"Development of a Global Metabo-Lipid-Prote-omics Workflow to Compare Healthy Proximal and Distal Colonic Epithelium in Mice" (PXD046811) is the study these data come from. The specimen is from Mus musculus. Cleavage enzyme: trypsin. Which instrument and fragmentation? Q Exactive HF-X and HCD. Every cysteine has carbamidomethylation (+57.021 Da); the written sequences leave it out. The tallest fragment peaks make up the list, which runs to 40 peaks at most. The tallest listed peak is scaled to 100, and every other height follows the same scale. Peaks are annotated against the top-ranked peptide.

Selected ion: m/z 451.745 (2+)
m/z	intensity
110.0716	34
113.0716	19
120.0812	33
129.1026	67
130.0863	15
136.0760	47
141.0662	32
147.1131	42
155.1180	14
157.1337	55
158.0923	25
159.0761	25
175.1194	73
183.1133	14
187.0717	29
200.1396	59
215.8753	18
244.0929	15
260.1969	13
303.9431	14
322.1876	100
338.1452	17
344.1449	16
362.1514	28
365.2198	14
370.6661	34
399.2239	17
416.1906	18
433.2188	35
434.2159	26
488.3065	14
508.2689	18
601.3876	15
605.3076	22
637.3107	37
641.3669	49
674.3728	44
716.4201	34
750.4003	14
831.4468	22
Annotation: 129.10 (y1-H2O+), 130.09 (y1-NH3+), 147.11 (y1+), 159.08 (a2+), 187.07 (b2+), 260.20 (y2+), 488.31 (y4+), 601.39 (y5+), 716.42 (y6+), 831.45 (y7+)
Candidate peptides: {"ADDLDLLK": "70%", "ADDILDLK": "30%"}